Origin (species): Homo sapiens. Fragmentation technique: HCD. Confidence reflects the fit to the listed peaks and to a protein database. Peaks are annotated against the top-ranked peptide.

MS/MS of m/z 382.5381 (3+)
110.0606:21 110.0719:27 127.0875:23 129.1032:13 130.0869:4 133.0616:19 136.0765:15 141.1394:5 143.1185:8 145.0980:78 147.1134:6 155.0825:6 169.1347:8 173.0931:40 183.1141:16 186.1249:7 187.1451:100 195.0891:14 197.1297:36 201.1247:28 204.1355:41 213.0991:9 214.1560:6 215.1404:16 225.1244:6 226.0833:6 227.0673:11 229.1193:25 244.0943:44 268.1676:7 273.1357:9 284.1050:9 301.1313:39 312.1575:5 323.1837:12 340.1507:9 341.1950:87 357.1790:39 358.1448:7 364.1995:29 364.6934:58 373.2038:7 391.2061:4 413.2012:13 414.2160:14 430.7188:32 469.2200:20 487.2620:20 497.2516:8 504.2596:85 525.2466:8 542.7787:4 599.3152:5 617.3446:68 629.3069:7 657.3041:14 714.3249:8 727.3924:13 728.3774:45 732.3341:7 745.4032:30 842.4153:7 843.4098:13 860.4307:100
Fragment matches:
| m/z | ion |
|---|---|
| 110.0719 | imm H |
| 129.1032 | y1-H2O+ |
| 130.0869 | y1-NH3+ |
| 136.0765 | imm Y |
| 145.0980 | a2+ |
| 147.1134 | y1+ |
| 155.0825 | b2-H2O+ |
| 173.0931 | b2+ |
| 186.1249 | y2-H2O+ |
| 187.1451 | internal-TL-CO |
| 195.0891 | internal-HG |
| 197.1297 | internal-TL-H2O |
| 201.1247 | internal-LD-CO |
| 204.1355 | y2+ |
| 215.1404 | internal-TL |
| 229.1193 | internal-LD |
| 244.0943 | internal-DQ |
| 268.1676 | b3-H2O+ |
| 273.1357 | internal-YH-CO |
| 301.1313 | internal-YH |
| 323.1837 | y3-H2O+ |
| 341.1950 | y3+ |
| 357.1790 | internal-LDQ |
| 364.6934 | y6-NH3++ |
| 373.2038 | y6++ |
| 414.2160 | internal-IYH |
| 430.7188 | y7++ |
| 487.2620 | y8++ |
| 504.2596 | y4+ |
| 617.3446 | y5+ |
| 728.3774 | y6-NH3+ |
| 745.4032 | y6+ |
| 842.4153 | y7-H2O+ |
| 843.4098 | y7-NH3+ |
| 860.4307 | y7+ |
Peptide call: ATLDQIYHGK (almost certain)
Modified residues: none
Chemical formula: C51H80N14O16
Mass error: +4.2 ppm
Matched intensity: 79%
Bond coverage: 8 of 9
Protein match: Mitochondrial intermediate peptidase (MIPEP, Q99797)
Position in protein: 580-589
Neutral mass: 1144.592 Da